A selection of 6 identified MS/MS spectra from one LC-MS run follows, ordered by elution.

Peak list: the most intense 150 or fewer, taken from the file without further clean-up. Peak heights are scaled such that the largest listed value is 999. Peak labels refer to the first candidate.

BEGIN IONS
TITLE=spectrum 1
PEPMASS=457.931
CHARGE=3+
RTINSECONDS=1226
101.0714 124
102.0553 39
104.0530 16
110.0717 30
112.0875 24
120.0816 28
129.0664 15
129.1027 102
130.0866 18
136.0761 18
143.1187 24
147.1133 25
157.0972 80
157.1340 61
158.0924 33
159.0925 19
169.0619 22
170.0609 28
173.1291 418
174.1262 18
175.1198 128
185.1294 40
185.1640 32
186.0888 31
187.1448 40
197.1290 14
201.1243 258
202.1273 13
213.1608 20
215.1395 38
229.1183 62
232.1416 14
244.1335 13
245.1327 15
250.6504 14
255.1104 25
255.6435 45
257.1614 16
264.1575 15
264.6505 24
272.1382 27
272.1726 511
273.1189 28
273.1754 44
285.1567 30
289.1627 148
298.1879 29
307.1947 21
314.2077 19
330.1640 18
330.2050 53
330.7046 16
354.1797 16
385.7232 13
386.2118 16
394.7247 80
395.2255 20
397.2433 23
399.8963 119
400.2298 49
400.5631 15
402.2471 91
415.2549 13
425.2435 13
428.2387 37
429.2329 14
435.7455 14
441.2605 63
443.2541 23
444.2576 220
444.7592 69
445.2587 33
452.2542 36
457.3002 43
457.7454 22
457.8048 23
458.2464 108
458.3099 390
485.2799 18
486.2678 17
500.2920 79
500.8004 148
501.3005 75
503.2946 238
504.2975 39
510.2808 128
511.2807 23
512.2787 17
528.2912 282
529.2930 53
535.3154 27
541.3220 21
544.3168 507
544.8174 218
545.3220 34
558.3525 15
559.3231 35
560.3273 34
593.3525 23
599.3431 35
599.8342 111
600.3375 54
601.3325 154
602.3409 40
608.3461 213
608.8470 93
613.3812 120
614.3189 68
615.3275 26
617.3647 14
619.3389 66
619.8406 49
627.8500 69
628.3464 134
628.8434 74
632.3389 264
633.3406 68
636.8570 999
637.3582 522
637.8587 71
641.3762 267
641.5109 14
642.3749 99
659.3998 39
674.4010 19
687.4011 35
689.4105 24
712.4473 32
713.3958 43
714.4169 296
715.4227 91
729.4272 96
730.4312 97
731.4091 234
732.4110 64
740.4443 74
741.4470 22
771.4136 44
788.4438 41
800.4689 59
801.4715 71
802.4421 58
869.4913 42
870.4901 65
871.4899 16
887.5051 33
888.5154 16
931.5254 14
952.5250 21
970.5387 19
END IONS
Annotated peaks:
  528.2912 b5
  641.3762 b6
  632.3389 y6
  503.2946 y5
  731.4091 y7
  608.3461 y12^2
  289.1627 y3
  175.1198 y1
  510.2808 b5-H2O
  101.0714 immonium Q
  613.3812 a6
  599.8342 y12-NH3^2
  642.3749 b6 13C
  608.8470 y12^2 13C
  402.2471 y4
  740.4443 b7
  633.3406 y6 13C
  732.4110 y7 13C
  441.2605 b4
  600.3375 y12-NH3^2 13C
  529.2930 b5 13C
  255.6435 b5-H2O^2
  713.3958 y7-H2O
  869.4913 b8
  102.0553 immonium E
  504.2975 y5 13C
  452.2542 p-NH3^3
  599.3431 b12^2
  158.0924 y1-NH3
  712.4473 a7
  285.1567 internal VGQ
  120.0816 b2-NH3^2
  273.1189 internal GQS
  272.1382 y3-NH3
  255.1104 internal GQS-H2O
  112.0875 immonium R-NH3
  264.6505 b5^2
  511.2807 b5-H2O 13C
  443.2541 internal IVET
  741.4470 b7 13C
  952.5250 b9-H2O
  970.5387 b9
  485.2799 y5-H2O
  486.2678 y5-NH3
  931.5254 y9
  232.1416 y2
Best hit: RVGQSIVETIGGR (99%)
Mods: none
Calculated monoisotopic mass: 1370.7630 Da
Observed mass: 1370.771 Da
Likely also present: TVITIDPR [z=2] - b2 201.1243, y2 272.1726, b3 314.2077, b4 415.2549, y5 601.3325, y6 714.4169

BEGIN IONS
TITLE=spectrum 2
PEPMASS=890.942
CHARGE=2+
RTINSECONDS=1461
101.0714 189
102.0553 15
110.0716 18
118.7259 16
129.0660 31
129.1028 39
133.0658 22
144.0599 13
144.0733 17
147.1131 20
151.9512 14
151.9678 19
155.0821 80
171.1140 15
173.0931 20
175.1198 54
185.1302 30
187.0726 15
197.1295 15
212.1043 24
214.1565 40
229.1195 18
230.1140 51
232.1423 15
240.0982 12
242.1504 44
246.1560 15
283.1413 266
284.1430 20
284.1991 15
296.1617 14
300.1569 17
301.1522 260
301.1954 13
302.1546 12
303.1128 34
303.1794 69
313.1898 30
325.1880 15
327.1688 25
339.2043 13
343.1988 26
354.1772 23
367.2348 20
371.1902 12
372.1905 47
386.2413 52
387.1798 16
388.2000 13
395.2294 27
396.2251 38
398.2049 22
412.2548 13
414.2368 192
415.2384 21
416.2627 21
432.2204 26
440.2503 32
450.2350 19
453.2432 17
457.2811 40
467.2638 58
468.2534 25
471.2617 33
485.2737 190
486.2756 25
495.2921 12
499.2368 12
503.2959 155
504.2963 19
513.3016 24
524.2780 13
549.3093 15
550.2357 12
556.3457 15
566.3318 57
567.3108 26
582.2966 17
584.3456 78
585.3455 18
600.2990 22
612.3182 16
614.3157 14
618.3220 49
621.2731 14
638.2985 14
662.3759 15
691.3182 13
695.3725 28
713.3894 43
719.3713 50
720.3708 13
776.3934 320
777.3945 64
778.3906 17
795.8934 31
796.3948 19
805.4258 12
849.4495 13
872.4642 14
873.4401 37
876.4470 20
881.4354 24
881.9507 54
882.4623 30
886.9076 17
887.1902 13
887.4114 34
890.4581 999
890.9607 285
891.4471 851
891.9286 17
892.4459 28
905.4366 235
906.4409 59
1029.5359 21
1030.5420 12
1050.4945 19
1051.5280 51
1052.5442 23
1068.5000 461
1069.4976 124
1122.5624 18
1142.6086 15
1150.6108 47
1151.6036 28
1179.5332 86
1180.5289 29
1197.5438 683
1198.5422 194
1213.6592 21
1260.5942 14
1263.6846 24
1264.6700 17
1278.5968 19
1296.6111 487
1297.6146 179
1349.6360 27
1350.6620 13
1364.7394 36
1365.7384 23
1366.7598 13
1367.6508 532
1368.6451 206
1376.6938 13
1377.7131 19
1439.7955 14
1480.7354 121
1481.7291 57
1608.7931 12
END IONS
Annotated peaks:
  1197.5438 y11
  1367.6508 y13
  1296.6111 y12
  1068.5000 y10
  776.3934 y8
  283.1413 b3-H2O
  301.1522 b3
  905.4366 y9
  1368.6451 y13 13C
  1198.5422 y11 13C
  414.2368 b4
  485.2737 b5
  101.0714 immonium Q
  1297.6146 y12 13C
  503.2959 y5
  1069.4976 y10 13C
  1480.7354 y14
  1179.5332 y11-H2O
  155.0821 b2-H2O
  584.3456 b6
  303.1794 y3
  777.3945 y8 13C
  906.4409 y9 13C
  467.2638 b5-H2O
  566.3318 b6-H2O
  1481.7291 y14 13C
  175.1198 y1
  386.2413 a4
  230.1140 internal TQ
  719.3713 y7
  618.3220 y6
  242.1504 internal QI
  713.3894 b7
  214.1565 internal QI-CO
  457.2811 a5
  396.2251 b4-H2O
  795.8934 y15-H2O^2
  129.0660 internal GA
  185.1302 internal IA
  313.1898 internal QIA
  1180.5289 y11-H2O 13C
  695.3725 b7-H2O
  1349.6360 y13-H2O
  567.3108 b6-NH3
  343.1988 internal TQI
  486.2756 b5 13C
  212.1043 internal TQ-H2O
  416.2627 y4
  415.2384 b4 13C
  284.1430 b3-H2O 13C
  173.0931 b2
  876.4470 b8
  504.2963 y5 13C
  1278.5968 b12
  1050.4945 y10-H2O
  796.3948 y15-H2O^2 13C
  229.1195 internal VE
  585.3455 b6 13C
  300.1569 internal AVE
  187.0726 internal EG
  246.1560 y2
  325.1880 internal TQI-H2O
  171.1140 internal AV
  556.3457 a6
  284.1991 internal IAV
  102.0553 immonium E
  720.3708 y7 13C
  412.2548 internal QIAV
  302.1546 b3 13C
  1608.7931 y15
Best hit: ATQIAVEYEGTDSIGAR (99%)
Mods: none
Calculated monoisotopic mass: 1779.8639 Da
Observed mass: 1779.869 Da
Likely also present: GMNITIVTTATTDKEGK [z=2] - y1 147.1131, b3 303.1128, y10 1051.5280, y12 1263.6846, y13 1364.7394

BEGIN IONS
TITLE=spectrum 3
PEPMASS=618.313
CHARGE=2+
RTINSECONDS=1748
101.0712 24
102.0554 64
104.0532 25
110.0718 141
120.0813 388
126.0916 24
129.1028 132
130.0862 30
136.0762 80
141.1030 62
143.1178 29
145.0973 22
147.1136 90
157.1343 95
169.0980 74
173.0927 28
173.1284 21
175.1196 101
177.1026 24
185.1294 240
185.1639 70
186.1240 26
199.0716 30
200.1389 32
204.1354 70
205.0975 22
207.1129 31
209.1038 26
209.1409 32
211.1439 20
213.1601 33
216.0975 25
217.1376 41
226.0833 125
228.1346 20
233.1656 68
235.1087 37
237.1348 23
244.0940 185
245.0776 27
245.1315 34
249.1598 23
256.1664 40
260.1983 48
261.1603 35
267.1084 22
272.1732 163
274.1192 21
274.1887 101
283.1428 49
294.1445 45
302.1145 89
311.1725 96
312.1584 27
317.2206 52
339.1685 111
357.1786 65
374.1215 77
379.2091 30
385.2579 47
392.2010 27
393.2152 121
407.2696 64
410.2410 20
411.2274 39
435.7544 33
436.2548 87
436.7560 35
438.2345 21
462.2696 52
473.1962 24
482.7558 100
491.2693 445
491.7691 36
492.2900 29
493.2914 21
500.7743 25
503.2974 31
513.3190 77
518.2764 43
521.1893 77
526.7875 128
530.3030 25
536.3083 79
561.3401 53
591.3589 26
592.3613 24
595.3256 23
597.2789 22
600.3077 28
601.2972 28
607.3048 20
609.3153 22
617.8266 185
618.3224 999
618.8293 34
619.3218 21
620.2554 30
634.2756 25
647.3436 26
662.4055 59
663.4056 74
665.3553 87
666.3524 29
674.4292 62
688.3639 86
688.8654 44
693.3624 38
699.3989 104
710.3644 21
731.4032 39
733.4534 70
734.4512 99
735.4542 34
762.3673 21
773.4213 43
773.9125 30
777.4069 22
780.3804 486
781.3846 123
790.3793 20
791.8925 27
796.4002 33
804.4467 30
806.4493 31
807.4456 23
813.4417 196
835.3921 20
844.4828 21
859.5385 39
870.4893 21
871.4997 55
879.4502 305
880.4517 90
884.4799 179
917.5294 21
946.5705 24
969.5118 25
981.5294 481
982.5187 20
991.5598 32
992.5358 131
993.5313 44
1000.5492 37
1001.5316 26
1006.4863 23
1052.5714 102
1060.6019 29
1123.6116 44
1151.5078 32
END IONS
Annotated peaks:
  780.3804 y6
  120.0813 immonium F
  879.4502 y7
  244.0940 b2
  129.1028 y1-H2O
  992.5358 y8
  226.0833 b2-H2O
  781.3846 y6 13C
  339.1685 b3-H2O
  880.4517 y7 13C
  147.1136 y1
  665.3553 y5
  536.3083 y4
  521.1893 internal DEEF
  374.1215 internal DEE
  357.1786 b3
  102.0554 a1
  407.2696 y3
  260.1983 y2
  993.5313 y8 13C
  130.0862 y1-NH3
  647.3436 y5-H2O
  216.0975 a2
  609.3153 p-H2O^2
  762.3673 y6-H2O
  438.2345 b4-H2O
Best hit: ENLVDEEFIK (99%)
Mods: none
Calculated monoisotopic mass: 1234.6081 Da
Observed mass: 1234.611 Da
Likely also present: LAAPANWQLPR [z=2] - y1 175.1196, b2 185.1294, b3 256.1664, y2 272.1732, y3 385.2579, y4 513.3190, y5 699.3989, y6 813.4417, y7 884.4799, y8 981.5294, y9 1052.5714, y10 1123.6116

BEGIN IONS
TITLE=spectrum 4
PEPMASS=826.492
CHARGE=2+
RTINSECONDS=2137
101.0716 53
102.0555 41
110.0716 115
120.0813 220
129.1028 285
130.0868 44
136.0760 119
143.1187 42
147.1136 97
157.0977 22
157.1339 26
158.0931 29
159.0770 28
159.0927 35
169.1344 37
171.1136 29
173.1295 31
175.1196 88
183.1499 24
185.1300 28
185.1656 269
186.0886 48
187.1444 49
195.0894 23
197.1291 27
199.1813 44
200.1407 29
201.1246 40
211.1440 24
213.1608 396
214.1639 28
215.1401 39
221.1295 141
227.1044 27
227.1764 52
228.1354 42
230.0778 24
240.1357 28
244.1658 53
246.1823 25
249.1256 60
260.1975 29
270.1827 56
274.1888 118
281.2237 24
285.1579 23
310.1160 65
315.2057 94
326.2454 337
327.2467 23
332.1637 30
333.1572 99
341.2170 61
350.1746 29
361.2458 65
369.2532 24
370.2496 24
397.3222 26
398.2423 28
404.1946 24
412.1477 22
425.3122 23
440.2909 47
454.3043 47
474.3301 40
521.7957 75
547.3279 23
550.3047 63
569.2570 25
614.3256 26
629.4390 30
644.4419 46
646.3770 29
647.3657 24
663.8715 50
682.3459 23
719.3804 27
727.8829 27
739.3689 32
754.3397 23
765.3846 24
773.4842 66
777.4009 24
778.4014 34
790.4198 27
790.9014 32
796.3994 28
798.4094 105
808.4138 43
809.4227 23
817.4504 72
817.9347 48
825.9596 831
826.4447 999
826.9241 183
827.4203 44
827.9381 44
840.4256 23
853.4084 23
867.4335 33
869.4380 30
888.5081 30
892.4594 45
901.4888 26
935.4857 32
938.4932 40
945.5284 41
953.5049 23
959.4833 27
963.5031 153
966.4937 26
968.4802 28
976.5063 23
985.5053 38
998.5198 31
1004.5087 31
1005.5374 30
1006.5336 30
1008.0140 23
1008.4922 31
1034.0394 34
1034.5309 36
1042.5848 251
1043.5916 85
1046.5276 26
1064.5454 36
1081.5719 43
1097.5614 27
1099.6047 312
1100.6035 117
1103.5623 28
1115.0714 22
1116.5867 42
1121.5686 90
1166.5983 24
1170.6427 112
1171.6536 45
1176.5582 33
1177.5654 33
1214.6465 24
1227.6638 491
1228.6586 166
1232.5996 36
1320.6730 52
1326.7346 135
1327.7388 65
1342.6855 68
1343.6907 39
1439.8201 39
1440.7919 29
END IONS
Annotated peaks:
  1227.6638 y13
  213.1608 b2
  326.2454 b3
  1099.6047 y11
  129.1028 y1-H2O
  185.1656 a2
  1042.5848 y10
  1228.6586 y13 13C
  1326.7346 y14
  1100.6035 y11 13C
  1170.6427 y12
  147.1136 y1
  1043.5916 y10 13C
  521.7957 y10^2
  773.4842 y7
  1327.7388 y14 13C
  361.2458 y3
  550.3047 y11^2
  341.2170 internal LVGA
  270.1827 internal LVG
  227.1764 internal IL
  663.8715 y14^2
  187.1444 internal IT-CO
  186.0886 internal GAG
  644.4419 y6
  1171.6536 y12 13C
  130.0868 y1-NH3
  199.1813 internal IL-CO
  143.1187 internal GL-CO
  228.1354 internal VGA
  102.0555 immonium E
  945.5284 y9
  474.3301 y4
  215.1401 internal IT
  1439.8201 y15
  888.5081 y8
  171.1136 internal GL
  260.1975 y2
  214.1639 b2 13C
  197.1291 internal IT-H2O
  397.3222 a4
  569.2570 internal PGDEGL
  425.3122 b4
  327.2467 b3 13C
  285.1579 internal VGAG
  157.0977 internal VG
Best hit: VILVGAGPGDEGLITLK (99%)
Mods: none
Calculated monoisotopic mass: 1650.9556 Da
Observed mass: 1650.969 Da

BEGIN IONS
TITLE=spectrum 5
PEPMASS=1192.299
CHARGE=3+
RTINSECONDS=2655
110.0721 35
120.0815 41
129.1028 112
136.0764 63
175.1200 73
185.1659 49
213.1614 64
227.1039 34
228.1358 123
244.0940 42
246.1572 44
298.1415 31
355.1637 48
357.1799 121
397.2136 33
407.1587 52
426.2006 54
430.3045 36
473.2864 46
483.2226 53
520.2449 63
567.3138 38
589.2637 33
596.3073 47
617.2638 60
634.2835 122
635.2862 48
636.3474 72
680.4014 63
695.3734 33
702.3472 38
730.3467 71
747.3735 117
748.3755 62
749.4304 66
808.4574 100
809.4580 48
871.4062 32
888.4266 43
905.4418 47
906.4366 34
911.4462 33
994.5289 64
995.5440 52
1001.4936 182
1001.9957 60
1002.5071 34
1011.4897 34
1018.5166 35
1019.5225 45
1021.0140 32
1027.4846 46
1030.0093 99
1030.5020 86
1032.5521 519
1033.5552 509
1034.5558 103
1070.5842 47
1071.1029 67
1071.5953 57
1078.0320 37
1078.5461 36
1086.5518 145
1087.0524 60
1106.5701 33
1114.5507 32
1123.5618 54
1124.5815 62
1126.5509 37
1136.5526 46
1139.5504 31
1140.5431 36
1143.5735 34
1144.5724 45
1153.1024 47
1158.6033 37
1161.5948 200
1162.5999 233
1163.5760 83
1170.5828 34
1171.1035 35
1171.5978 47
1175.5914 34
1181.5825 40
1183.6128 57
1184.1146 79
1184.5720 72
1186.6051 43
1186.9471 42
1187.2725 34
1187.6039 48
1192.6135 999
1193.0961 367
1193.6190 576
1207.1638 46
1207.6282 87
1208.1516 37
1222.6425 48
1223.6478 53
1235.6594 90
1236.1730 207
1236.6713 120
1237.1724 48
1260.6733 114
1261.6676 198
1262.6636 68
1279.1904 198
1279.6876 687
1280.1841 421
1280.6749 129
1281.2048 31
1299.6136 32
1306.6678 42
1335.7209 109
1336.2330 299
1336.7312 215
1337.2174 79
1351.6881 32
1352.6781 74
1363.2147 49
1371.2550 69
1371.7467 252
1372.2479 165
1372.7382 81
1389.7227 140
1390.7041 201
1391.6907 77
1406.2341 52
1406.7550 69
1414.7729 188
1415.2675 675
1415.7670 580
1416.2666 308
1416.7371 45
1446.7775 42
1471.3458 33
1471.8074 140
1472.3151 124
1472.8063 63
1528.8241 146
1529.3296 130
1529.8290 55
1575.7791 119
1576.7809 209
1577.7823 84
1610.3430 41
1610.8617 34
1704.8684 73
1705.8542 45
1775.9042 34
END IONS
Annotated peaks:
  1336.2330 y25^2 13C
  1162.5999 b11
  1336.7312 y25^2 13C2
  1279.1904 y24^2
  1414.7729 y27^2
  1001.4936 b9-NH3
  228.1358 b2
  634.2835 b5
  357.1799 b3
  747.3735 b6
  129.1028 y1-H2O
  1335.7209 y25^2
  1235.6594 y23^2
  730.3467 b6-NH3
  1371.2550 y26^2
  136.0764 immonium Y
  520.2449 b4
  748.3755 b6 13C
  617.2638 b5-NH3
  407.1587 internal NEY
  1406.2341 y27-NH3^2
  1187.6039 p-NH3^3 13C3
  635.2862 b5 13C
  905.4418 b8
  1070.5842 y19^2
  1207.1638 y22^2
  1144.5724 b11-H2O
  1019.5225 b9 13C
  888.4266 b8-NH3
  1186.6051 p-NH3^3
  1186.9471 p-NH3^3 13C
  430.3045 y4
  1018.5166 b9
  1187.2725 p-NH3^3 13C2
  1170.5828 y10-NH3
Best hit: LNEYNISAISGGTDAIAEVTVRLENQEKEVIAK (90%)
Mods: none
Calculated monoisotopic mass: 3573.8526 Da
Observed mass: 3573.875 Da
Likely also present: VLLGPEAQWEVEPGELYNLAR [z=2] - y1 175.1200, b2 213.1614, y2 246.1572, y4 473.2864, y5 636.3474, b7 680.4014, y6 749.4304, b8 808.4574, y9 1032.5521, y10 1161.5948, y11 1260.6733

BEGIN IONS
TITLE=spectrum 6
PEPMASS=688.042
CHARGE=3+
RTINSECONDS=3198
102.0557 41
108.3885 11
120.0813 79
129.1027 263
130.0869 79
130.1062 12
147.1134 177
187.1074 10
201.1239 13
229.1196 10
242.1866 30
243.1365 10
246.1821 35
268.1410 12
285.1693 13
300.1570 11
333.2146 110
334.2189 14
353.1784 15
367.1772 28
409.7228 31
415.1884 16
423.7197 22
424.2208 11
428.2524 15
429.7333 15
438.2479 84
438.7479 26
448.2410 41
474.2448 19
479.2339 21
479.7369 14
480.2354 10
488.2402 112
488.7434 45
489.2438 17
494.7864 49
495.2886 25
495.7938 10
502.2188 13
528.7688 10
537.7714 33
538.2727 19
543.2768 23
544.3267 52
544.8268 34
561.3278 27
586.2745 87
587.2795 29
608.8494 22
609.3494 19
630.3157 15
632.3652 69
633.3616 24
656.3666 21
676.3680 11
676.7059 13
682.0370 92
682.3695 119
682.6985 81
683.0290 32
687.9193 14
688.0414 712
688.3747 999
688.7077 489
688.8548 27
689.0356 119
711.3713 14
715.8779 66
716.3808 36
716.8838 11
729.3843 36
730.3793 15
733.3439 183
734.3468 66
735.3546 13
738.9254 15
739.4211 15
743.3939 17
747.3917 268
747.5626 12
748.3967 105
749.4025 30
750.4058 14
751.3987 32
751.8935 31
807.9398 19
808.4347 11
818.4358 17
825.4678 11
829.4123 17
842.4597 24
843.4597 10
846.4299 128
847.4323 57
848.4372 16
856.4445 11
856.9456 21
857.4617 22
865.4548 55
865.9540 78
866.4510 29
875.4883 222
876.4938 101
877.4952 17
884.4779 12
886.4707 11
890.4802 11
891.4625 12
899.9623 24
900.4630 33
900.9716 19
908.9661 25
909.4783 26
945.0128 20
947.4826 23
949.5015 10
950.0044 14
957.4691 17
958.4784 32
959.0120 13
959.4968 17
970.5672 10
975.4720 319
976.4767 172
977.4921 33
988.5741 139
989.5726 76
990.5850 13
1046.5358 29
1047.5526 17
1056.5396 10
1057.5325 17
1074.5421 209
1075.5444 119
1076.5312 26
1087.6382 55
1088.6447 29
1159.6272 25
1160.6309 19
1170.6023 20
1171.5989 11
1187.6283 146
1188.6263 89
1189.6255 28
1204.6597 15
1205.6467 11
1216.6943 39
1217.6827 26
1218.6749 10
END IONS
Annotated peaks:
  688.3747 p^3 13C
  688.0414 p^3
  688.7077 p^3 13C2
  975.4720 b7
  747.3917 y7
  129.1027 y1-H2O
  875.4883 y8
  1074.5421 b8
  733.3439 b5
  147.1134 y1
  976.4767 b7 13C
  1187.6283 b9
  988.5741 y9
  846.4299 b6
  682.3695 p-H2O^3 13C
  1075.5444 b8 13C
  689.0356 p^3 13C3
  488.2402 b7^2
  333.2146 y3
  748.3967 y7 13C
  876.4938 y8 13C
  682.0370 p-H2O^3
  1188.6263 b9 13C
  586.2745 b4
  438.2479 y8^2
  682.6985 p-H2O^3 13C2
  130.0869 y1-NH3
  120.0813 immonium F
  865.9540 b14^2 13C
  989.5726 y9 13C
  632.3652 y6
  734.3468 b5 13C
  715.8779 b11^2
  847.4323 b6 13C
  865.4548 b14^2
  1087.6382 y10
  544.3267 y10^2
  494.7864 y9^2
  488.7434 b7^2 13C
  448.2410 y4
  102.0557 immonium E
  1216.6943 y11
  729.3843 y7-H2O
  716.3808 b11^2 13C
  246.1821 y2
  544.8268 y10^2 13C
  900.4630 b15-NH3^2
  537.7714 b8^2
  751.3987 b12^2
  683.0290 p-H2O^3 13C3
  751.8935 b12^2 13C
  242.1866 internal LK
  749.4025 y7 13C2
  1088.6447 y10 13C
  866.4510 b14^2 13C2
  587.2795 b4 13C
  1189.6255 b9 13C2
  367.1772 b5^2
  561.3278 y5
  438.7479 y8^2 13C
  1159.6272 a9
  495.2886 y9^2 13C
  908.9661 b15^2
  899.9623 b15-H2O^2
  947.4826 a7
  423.7197 b6^2
  608.8494 y11^2
  856.9456 b14-NH3^2
  479.2339 b7-H2O^2
  1170.6023 b9-NH3
  538.2727 b8^2 13C
  1160.6309 a9 13C
  609.3494 y11^2 13C
  807.9398 b13^2
  900.9716 b15-NH3^2 13C
  818.4358 a6
  957.4691 b7-H2O
  877.4952 y8 13C2
  489.2438 b7^2 13C2
  829.4123 b6-NH3
  848.4372 b6 13C2
  429.7333 y8-NH3^2
  738.9254 y13^2
  739.4211 y13^2 13C
  428.2524 internal LKDA
  479.7369 b7-H2O^2 13C
  750.4058 y7 13C3
  334.2189 y3 13C
  950.0044 b16-H2O^2 13C
  735.3546 b5 13C2
  201.1239 internal EV-CO
  959.0120 y16-NH3^2
  285.1693 b2
  268.1410 b2-NH3
  130.1062 y1-H2O 13C
  808.4347 b13^2 13C
  856.4445 b14-H2O^2
  1171.5989 b9-NH3 13C
  716.8838 b11^2 13C2
  424.2208 b6^2 13C
  300.1570 internal DAL
  229.1196 internal EV
  243.1365 internal IE
  528.7688 b8-H2O^2
  480.2354 b7-H2O^2 13C2
  187.1074 internal SV
  1056.5396 b8-H2O
  949.5015 b16-H2O^2
  970.5672 y9-H2O
  495.7938 y9^2 13C2
Best hit: QRWDFIEVLKDALDSVK (99%)
Mods: none
Calculated monoisotopic mass: 2061.0895 Da
Observed mass: 2061.104 Da

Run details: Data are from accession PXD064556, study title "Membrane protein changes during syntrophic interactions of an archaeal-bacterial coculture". Species in the dataset: Nitratidesulfovibrio vulgaris str. Hildenborough and Methanococcus maripaludis S2. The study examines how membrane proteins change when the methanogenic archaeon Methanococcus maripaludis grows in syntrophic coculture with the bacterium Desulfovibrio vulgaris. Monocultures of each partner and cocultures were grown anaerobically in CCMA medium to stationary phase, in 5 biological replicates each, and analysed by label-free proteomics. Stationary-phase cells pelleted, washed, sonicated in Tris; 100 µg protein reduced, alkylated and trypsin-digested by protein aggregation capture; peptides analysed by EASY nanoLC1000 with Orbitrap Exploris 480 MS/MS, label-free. Experimental condition: material: whole cells; medium: CCMA medium, anaerobic, 37 °C; time: stationary phase. The digest was prepared with trypsin. Spectra were recorded on Orbitrap Exploris 480 using HCD fragmentation.